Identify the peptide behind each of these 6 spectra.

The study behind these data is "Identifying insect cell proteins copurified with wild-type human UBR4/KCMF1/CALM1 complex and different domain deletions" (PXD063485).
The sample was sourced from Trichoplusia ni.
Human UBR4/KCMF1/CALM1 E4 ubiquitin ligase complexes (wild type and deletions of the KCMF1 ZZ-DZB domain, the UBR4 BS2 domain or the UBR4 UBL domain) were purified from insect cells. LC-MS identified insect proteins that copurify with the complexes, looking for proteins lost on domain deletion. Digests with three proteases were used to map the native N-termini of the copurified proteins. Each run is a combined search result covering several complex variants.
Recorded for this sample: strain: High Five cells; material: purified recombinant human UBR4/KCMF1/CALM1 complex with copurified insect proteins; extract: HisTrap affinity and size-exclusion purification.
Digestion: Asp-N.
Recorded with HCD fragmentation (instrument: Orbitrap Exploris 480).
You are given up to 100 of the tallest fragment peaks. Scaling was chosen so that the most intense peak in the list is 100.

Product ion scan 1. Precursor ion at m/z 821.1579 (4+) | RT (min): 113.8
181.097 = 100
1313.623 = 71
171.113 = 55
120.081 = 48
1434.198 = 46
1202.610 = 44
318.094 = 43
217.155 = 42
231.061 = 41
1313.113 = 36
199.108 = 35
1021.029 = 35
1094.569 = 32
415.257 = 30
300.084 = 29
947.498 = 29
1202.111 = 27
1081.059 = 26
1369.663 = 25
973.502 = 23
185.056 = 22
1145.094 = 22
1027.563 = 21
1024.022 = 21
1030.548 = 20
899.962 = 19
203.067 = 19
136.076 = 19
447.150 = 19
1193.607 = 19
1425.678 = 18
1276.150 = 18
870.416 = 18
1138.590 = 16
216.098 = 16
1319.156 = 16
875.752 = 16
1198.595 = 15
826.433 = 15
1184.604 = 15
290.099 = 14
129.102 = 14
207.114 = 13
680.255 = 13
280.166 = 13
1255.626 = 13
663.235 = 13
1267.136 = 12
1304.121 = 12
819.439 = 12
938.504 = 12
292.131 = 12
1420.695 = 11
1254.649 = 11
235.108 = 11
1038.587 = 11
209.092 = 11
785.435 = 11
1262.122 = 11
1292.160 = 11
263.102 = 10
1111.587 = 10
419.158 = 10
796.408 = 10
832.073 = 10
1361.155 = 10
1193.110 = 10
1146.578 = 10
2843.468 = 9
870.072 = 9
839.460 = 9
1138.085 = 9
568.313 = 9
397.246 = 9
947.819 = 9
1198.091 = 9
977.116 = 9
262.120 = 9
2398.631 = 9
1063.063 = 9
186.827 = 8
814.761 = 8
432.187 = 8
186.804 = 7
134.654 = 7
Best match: DDSFNTFFSETGAGKHVPRAVFVDLEPTVV
Confidence: fairly confident
Formula: C149H221N37O47
Monoisotopic mass: 3280.6041 Da
Marked peaks: y2+ (217.16), y4+ (415.26), y15++ (839.46), b2+ (231.06), b3+ (318.09), b6+ (680.26), b23++ (1255.63), b24++ (1313.11), b24+++ (875.75), b25++ (1369.66), b26++ (1434.20), y4-H2O+ (397.25), b3-H2O+ (300.08), b4-H2O+ (447.15), b6-NH3+ (663.24), b24-H2O++ (1304.12), b25-NH3++ (1361.16), b26-NH3++ (1425.68), a2+ (203.07), a3+ (290.10), imm. F (120.08), b24++ 13C (1313.62)

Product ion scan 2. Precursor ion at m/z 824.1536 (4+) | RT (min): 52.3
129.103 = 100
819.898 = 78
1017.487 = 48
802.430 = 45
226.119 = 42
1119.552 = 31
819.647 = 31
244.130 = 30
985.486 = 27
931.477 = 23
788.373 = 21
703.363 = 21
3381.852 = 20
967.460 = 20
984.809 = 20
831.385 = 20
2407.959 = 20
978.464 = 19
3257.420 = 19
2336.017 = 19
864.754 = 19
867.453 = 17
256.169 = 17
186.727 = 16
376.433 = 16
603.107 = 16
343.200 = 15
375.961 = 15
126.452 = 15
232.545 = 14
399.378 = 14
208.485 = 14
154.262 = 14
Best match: DKVETEKDETEEQKDEIKTSEVEIENAK
Confidence: fairly confident
Formula: C136H225N35O59
Monoisotopic mass: 3292.5682 Da
Marked peaks: y6+ (703.36), y7+ (802.43), y8+ (931.48), y10+ (1119.55), y22+++ (864.75), y26+++ (1017.49), b2+ (244.13), b3+ (343.20), b20+++ (788.37), b21+++ (831.39), y1-H2O+ (129.10), b2-H2O+ (226.12), prec-H2O++++ (819.65), prec-NH3++++ (819.90)

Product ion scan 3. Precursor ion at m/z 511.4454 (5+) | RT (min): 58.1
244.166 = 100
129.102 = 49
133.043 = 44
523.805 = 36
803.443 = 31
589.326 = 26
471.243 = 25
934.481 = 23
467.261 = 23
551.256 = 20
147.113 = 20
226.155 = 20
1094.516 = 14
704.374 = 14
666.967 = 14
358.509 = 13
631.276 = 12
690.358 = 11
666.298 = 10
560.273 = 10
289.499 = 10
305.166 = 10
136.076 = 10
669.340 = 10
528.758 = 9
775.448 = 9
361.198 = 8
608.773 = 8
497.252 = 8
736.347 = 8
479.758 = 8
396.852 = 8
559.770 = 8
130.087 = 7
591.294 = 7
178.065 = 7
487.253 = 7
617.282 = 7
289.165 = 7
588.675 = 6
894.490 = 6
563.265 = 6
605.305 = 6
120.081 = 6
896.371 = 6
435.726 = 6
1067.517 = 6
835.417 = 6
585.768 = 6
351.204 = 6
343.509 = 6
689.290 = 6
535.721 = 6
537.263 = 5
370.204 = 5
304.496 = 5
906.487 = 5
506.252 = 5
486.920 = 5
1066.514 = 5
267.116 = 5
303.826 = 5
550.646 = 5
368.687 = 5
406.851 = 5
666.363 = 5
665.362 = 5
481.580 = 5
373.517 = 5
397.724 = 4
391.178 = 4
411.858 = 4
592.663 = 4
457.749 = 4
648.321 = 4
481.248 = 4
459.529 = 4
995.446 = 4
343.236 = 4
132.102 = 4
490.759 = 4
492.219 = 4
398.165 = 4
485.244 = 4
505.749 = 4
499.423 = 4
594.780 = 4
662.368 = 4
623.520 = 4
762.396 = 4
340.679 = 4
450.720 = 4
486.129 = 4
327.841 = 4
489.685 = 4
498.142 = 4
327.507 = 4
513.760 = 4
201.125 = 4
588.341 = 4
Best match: DPRHGKYMAC[+57.0215]C[+57.0215]MLYRGDVVPK
Confidence: confident
Formula: C109H173N33O30S4
Monoisotopic mass: 2552.1909 Da
Marked peaks: y1+ (147.11), y2+ (244.17), y3+ (343.24), y8++ (467.26), y9++ (523.81), y10++ (589.33), y11++ (669.34), b4+ (506.25), b5+ (563.27), b9++ (528.76), b10++ (608.77), b11+++ (459.53), b16+++ (666.30), y1-H2O+ (129.10), y1-NH3+ (130.09), y2-H2O+ (226.16), YRGD internal (492.22), imm. C(cam) (133.04), imm. Y (136.08)

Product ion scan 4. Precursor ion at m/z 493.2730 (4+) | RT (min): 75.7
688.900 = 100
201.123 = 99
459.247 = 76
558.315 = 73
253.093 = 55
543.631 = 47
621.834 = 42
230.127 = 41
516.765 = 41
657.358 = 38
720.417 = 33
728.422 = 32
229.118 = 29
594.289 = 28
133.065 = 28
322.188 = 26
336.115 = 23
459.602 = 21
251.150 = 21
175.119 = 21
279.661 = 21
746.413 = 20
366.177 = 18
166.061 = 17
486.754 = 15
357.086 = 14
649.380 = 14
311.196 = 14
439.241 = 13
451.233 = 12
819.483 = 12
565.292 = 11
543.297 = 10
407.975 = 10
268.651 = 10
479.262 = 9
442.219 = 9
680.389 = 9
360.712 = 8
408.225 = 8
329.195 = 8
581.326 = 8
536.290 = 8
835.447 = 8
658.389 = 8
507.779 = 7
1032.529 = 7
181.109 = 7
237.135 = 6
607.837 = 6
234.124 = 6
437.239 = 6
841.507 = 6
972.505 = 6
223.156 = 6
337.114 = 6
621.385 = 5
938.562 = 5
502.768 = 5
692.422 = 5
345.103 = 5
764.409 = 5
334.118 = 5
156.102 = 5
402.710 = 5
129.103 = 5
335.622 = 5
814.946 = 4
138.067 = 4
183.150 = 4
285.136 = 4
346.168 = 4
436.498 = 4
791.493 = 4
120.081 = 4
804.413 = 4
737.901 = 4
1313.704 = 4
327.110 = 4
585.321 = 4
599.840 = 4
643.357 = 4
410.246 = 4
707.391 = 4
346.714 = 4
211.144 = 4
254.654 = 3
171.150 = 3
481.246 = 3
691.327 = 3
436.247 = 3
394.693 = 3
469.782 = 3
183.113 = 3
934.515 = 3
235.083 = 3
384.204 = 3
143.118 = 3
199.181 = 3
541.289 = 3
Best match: DIIHDPGRGAPLAVVHFR
Confidence: confident
Formula: C89H140N28O23
Monoisotopic mass: 1969.0646 Da
Marked peaks: y1+ (175.12), y2+ (322.19), y3+ (459.25), y3++ (230.13), y4+ (558.32), y4++ (279.66), y5++ (329.20), y6+ (728.42), y7+ (841.51), y8+ (938.56), y8++ (469.78), y13++ (688.90), y13+++ (459.60), y14++ (746.41), y15++ (814.95), y15+++ (543.63), y15++++ (407.98), y16+++ (581.33), y16++++ (436.25), b2+ (229.12), b4+ (479.26), b5+ (594.29), b9++ (481.25), b10+ (1032.53), b10++ (516.77), b11++ (565.29), b12++ (621.83), b13+ (1313.70), b13++ (657.36), y3-NH3+ (442.22), y4-NH3+ (541.29), y13-NH3++ (680.39), y14-NH3++ (737.90), a2+ (201.12), PL-CO internal (183.15), PL internal (211.14), IH-CO internal (223.16), VH internal (237.14), IH internal (251.15), HD internal (253.09), HF internal (285.14), IHD internal (366.18), VHF internal (384.20), PGRGA internal (439.24), PGRGAP internal (536.29), imm. F (120.08), y15++++ 13C (408.23), y16++++ 13C (436.50)

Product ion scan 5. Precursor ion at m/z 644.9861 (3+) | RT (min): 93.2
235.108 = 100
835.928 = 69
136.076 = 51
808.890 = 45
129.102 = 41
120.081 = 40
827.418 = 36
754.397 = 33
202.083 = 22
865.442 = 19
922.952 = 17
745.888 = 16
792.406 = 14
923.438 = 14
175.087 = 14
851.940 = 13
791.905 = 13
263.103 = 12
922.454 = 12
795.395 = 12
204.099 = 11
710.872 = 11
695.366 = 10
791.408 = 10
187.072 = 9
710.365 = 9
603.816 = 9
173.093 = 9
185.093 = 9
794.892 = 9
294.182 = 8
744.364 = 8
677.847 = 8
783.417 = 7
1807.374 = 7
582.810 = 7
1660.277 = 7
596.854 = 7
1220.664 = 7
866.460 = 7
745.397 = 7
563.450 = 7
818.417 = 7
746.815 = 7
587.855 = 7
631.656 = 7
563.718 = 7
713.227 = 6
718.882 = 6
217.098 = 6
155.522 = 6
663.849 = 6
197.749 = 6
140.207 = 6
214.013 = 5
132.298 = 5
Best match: DFYTSITRARFEELNA
Confidence: fairly confident
Formula: C86H129N23O28
Monoisotopic mass: 1931.9377 Da
Marked peaks: y2+ (204.10), y10++ (603.82), y13++ (754.40), y14++ (835.93), b2+ (263.10), b12++ (744.36), b13++ (808.89), b15++ (922.45), y2-NH3+ (187.07), y12-NH3++ (695.37), y13-H2O++ (745.40), y13-NH3++ (745.89), y14-NH3++ (827.42), a2+ (235.11), imm. F (120.08), imm. Y (136.08), b15++ 13C (922.95)

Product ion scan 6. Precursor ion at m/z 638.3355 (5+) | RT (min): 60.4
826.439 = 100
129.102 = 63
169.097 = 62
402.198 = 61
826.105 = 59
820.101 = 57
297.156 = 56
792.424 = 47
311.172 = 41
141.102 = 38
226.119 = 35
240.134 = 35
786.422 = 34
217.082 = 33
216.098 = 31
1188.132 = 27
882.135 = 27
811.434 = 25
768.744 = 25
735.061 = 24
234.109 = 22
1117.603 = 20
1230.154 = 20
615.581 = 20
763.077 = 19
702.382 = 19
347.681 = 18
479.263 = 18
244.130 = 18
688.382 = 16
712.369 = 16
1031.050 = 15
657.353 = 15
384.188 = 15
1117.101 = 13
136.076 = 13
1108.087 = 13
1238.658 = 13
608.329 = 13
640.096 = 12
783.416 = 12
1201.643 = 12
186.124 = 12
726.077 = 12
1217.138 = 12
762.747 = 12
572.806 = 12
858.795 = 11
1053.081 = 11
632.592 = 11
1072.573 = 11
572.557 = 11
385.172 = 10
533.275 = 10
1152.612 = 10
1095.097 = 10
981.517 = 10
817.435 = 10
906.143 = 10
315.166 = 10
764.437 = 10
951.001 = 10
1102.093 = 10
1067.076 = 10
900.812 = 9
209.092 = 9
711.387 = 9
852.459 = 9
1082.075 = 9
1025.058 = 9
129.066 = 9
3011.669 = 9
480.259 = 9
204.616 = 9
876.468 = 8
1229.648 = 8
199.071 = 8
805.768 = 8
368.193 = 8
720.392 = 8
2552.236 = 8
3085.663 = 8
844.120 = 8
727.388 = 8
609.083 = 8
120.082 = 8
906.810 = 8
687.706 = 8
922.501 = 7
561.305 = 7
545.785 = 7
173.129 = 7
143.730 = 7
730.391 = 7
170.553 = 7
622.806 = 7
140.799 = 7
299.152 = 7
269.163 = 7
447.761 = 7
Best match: DKAAFMGTLKKDRIREEAAATATPAAAPAQS
Confidence: fairly confident
Formula: C136H227N41O45S
Monoisotopic mass: 3186.6455 Da
Marked peaks: y2+ (234.11), y4+ (402.20), y8+ (712.37), b2+ (244.13), b3+ (315.17), b5+ (533.28), b18++ (1031.05), b18+++ (687.71), b19+++ (711.39), b20++ (1102.09), b20+++ (735.06), b21++ (1152.61), b21+++ (768.74), b22++ (1188.13), b22+++ (792.42), b23++ (1238.66), b23+++ (826.11), b25+++ (882.14), y2-H2O+ (216.10), y2-NH3+ (217.08), y4-H2O+ (384.19), y4-NH3+ (385.17), b2-H2O+ (226.12), b3-H2O+ (297.16), b4-H2O+ (368.19), b16-NH3++ (922.50), b23-H2O++ (1229.65), b23-NH3++ (1230.15), PAA internal (240.13), PAAA internal (311.17), PAAAPA internal (479.26), imm. F (120.08), b23+++ 13C (826.44)